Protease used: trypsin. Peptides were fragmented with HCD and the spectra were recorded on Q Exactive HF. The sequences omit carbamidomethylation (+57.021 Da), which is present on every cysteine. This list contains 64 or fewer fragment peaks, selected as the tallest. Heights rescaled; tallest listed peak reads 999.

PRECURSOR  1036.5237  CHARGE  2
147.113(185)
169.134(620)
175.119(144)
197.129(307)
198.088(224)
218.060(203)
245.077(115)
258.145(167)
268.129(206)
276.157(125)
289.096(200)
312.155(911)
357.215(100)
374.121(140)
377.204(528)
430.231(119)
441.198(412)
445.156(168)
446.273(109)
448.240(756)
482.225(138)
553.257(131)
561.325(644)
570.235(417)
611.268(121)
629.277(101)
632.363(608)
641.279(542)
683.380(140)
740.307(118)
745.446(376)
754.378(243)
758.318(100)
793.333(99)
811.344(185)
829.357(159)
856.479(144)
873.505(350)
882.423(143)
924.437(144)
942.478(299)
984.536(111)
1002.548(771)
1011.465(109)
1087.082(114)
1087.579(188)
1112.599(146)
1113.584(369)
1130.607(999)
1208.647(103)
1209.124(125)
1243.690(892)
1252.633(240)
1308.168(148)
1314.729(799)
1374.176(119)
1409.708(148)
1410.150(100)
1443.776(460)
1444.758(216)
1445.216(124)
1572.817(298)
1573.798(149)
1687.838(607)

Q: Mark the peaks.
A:
- 147.113: y1
- 276.157: y2
- 377.204: y3
- 448.240: y4
- 561.325: y5
- 632.363: y6
- 745.446: y7
- 873.505: y8
- 1002.548: y9
- 1130.607: y10
- 1243.690: y11
- 1314.729: y12
- 1443.776: y13
- 1572.817: y14
- 1687.838: y15
- 942.478: y17 2+
- 629.277: b6
- 758.318: b7
- 829.357: b8
- 430.231: y4-H2O
- 856.479: y8-NH3
- 984.536: y9-H2O
- 1112.599: y10-H2O
- 1113.584: y10-NH3
- 268.129: b3-H2O
- 482.225: b5-H2O
- 611.268: b6-H2O
- 740.307: b7-H2O
- 811.344: b8-H2O
- 924.437: b9-H2O
- 258.145: a3
- 169.134: internal-PV-CO
- 197.129: internal-PV
- 245.077: internal-DE
- 312.155: internal-PVD
- 357.215: internal-ALAT
- 374.121: internal-DEE
- 441.198: internal-PVDE
- 445.156: internal-DEEA
- 641.279: internal-PVDEEA

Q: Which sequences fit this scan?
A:
1. TSPVDEEALQEQLALATEK 0.99

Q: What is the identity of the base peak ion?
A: Peak at m/z 1130.607, assigned y10: the last 10 residues (QEQLALATEK), charge 1+.